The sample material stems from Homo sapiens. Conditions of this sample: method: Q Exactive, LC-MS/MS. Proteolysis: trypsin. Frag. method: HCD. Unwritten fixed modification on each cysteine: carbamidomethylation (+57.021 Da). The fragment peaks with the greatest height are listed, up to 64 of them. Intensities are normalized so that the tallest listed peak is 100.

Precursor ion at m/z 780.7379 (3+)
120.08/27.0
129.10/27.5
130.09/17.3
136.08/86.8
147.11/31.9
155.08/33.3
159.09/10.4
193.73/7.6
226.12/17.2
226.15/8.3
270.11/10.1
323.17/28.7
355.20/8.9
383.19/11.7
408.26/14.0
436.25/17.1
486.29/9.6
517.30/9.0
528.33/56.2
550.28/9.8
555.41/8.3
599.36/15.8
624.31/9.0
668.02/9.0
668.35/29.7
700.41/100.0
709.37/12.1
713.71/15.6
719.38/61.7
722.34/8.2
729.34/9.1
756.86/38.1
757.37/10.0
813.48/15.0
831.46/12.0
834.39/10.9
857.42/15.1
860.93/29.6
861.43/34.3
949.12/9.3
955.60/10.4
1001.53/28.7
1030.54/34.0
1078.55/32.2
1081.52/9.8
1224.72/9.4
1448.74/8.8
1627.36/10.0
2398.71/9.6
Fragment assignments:
700.41	y6
719.38	y20(3+)
528.33	y4
861.43	y15(2+) isotope
1078.55	y20(2+)
147.11	y1
860.93	y15(2+)
323.17	APGP internal
1001.53	y18(2+)
129.10	y1-H2O
120.08	imm F
130.09	y1-NH3
226.12	APG internal
436.25	PGPAL internal
599.36	y5
813.48	y7
486.29	y9(2+)
Sequence: (ac)-AAPGPALCLFDVDGTLTAPRQK
P(correct): 0.90
Alternatives: none in contention
PTMs: acetylation on the N-terminus; Elemental formula: C103H166N28O32S; Theoretical neutral mass: 2339.1944 Da; Precursor mass error: -1.1 ppm; Share of listed intensity explained: 52%; Residues the ladder does not order: A1-A2, P3-G4, P5-L7, C8-D13, G14-T15, P19-Q21